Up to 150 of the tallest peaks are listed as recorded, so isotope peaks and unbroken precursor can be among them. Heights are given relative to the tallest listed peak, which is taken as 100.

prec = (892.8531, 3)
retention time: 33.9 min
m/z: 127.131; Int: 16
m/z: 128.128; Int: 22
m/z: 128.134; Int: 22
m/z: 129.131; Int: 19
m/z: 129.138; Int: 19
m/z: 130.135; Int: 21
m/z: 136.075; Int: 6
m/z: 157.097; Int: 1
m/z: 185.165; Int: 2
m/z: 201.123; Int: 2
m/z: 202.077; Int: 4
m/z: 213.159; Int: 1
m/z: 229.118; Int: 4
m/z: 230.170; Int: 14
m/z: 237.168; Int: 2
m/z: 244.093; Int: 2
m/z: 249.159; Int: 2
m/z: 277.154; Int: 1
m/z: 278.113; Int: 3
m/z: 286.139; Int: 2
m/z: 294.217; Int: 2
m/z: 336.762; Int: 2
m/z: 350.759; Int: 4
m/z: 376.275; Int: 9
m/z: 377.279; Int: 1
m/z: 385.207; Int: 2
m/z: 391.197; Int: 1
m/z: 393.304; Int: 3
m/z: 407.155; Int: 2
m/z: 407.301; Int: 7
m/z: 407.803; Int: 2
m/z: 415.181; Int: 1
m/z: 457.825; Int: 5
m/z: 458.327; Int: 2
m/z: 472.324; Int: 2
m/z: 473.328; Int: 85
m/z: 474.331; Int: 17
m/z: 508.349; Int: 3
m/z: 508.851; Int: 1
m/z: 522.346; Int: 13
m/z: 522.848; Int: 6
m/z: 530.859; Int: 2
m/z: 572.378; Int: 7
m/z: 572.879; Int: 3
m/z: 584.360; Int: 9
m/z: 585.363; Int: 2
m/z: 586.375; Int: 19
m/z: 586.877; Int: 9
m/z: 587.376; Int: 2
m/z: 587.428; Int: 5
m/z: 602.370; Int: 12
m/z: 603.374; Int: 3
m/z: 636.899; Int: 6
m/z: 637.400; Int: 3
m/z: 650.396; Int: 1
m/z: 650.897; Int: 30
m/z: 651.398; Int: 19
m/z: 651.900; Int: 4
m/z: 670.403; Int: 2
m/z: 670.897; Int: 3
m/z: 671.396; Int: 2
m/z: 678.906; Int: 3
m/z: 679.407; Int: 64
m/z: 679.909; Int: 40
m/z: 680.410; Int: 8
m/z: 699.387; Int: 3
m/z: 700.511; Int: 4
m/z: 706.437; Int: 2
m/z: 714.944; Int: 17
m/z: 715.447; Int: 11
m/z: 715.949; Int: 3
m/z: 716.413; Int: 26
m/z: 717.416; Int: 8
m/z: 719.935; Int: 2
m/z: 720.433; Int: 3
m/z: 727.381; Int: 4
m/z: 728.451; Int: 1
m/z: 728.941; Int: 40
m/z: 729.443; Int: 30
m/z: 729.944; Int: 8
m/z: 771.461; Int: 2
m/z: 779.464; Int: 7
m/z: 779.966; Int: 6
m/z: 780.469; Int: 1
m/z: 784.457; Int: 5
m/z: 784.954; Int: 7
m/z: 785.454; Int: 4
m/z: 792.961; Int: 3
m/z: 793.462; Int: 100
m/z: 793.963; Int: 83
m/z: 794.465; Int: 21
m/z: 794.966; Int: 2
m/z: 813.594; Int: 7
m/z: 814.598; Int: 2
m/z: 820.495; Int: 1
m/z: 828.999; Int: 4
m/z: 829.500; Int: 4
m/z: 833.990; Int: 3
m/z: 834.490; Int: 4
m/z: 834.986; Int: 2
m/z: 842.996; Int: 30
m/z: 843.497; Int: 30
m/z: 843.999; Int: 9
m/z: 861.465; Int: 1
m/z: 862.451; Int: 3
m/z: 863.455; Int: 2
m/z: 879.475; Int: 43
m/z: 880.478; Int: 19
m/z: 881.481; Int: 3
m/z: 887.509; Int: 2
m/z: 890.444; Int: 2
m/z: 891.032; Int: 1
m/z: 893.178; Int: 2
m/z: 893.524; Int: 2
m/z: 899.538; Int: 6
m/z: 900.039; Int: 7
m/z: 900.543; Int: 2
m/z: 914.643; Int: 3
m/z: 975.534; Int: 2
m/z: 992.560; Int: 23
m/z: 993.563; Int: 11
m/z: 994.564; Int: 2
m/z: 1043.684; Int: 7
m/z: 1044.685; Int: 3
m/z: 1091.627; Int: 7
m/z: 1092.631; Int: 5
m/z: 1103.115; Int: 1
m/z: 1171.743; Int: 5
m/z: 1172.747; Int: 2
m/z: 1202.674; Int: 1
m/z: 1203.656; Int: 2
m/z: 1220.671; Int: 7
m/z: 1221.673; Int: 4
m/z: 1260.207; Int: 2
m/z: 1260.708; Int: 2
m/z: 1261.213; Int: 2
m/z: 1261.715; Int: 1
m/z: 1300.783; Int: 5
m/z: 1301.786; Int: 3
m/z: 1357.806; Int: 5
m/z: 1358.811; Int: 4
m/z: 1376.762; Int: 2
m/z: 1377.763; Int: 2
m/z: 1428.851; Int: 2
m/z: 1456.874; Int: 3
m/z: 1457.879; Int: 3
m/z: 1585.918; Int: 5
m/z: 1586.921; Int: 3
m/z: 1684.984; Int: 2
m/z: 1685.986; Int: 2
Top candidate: [TMT6plex]-K[TMT6plex]LITEQEGVEVIYNEPK[TMT6plex]
Confidence: high
Molecular formula: C113[13C]12H205N24[15N]3O36
Calculated monoisotopic mass: 2675.5354 Da
Precursor error: +0.8 ppm
Share of listed intensity explained: 90%
Cleavages seen: 16 of 16
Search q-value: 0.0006
From protein: Uncharacterized protein (EU348_13520, A0A411DU85)
Residues: 64-80
Measured neutral mass: 2675.537 Da
Order not shown by the fragments: none
Interpreted peaks: reporter ion 127.13, reporter ion 128.13, reporter ion 128.13, reporter ion 129.13, reporter ion 129.14, reporter ion 130.14, immonium Y 136.08, GV internal 157.10, VI-CO internal 185.17, VE-CO internal 201.12, VI internal 213.16, VE internal 229.12, intact tag 230.17, y(2) 2+ 237.17, NE internal 244.09, IY-CO internal 249.16, IY internal 277.15, YN internal 278.11, EGV internal 286.14, b(1) 2+ 294.22, b(2) 2+ 350.76, y(1) 376.28, y(1) isotope 377.28, GVEV internal 385.21, IYN internal 391.20, YNE internal 407.16, b(3) 2+ 407.30, b(3) 2+ isotope 407.80, EGVE internal 415.18, b(4) 2+ 457.83, b(4) 2+ isotope 458.33, y(2) 473.33, y(2) isotope 474.33, b(5) 2+ 522.35, b(5) 2+ isotope 522.85, y(3)-H2O 584.36, y(3)-H2O isotope 585.36, b(6) 2+ 586.38, b(6) 2+ isotope 586.88, b(6) 2+ 2nd isotope 587.38, b(1) 587.43, y(3) 602.37, y(3) isotope 603.37, b(7) 2+ 650.90, b(7) 2+ isotope 651.40, b(7) 2+ 2nd isotope 651.90, b(8)-H2O 2+ 670.40, b(8)-NH3 2+ 670.90, b(8)-NH3 2+ isotope 671.40, b(8) 2+ 679.41, b(8) 2+ isotope 679.91, b(8) 2+ 2nd isotope 680.41, y(4)-NH3 699.39, b(2) 700.51, y(4) 716.41, y(4) isotope 717.42, b(9)-H2O 2+ 719.94, b(9)-NH3 2+ 720.43, b(9) 2+ 728.94, b(9) 2+ isotope 729.44, b(9) 2+ 2nd isotope 729.94, b(10)-H2O 2+ 784.46, b(10)-NH3 2+ 784.95, b(10)-NH3 2+ isotope 785.45, b(10) 2+ 793.46, b(10) 2+ isotope 793.96, b(10) 2+ 2nd isotope 794.47, b(10) 2+ 3rd isotope 794.97, b(3) 813.59, b(3) isotope 814.60, b(11)-H2O 2+ 833.99, b(11)-NH3 2+ 834.49, b(11)-NH3 2+ isotope 834.99, b(11) 2+ 843.00, b(11) 2+ isotope 843.50, b(11) 2+ 2nd isotope 844.00, y(5)-H2O 861.47, y(5)-NH3 862.45, y(5)-NH3 isotope 863.46, y(5) 879.48, y(5) isotope 880.48, y(5) 2nd isotope 881.48, b(12)-NH3 2+ 891.03, b(12) 2+ 899.54, b(12) 2+ isotope 900.04, b(12) 2+ 2nd isotope 900.54, b(4) 914.64, y(6)-NH3 975.53, y(6) 992.56, y(6) isotope 993.56, y(6) 2nd isotope 994.56, b(5) 1043.68, b(5) isotope 1044.69, y(7) 1091.63, y(7) isotope 1092.63, b(6) 1171.74, b(6) isotope 1172.75, y(8) 1220.67, y(8) isotope 1221.67, b(7) 1300.78, b(7) isotope 1301.79, b(8) 1357.81, b(8) isotope 1358.81, y(10) 1376.76, y(10) isotope 1377.76, b(9) 1456.87, b(9) isotope 1457.88, b(10) 1585.92, b(10) isotope 1586.92, b(11) 1684.98, b(11) isotope 1685.99

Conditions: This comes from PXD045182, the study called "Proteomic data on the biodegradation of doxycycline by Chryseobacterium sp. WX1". The material is from Chryseobacterium sp. P567. Recorded for this sample: strain: WX1; material: cells; time: 24 h; medium: doxycycline degradation medium. The sample was digested using trypsin. Peptides were fragmented with HCD and the spectra were recorded on Orbitrap Exploris 480.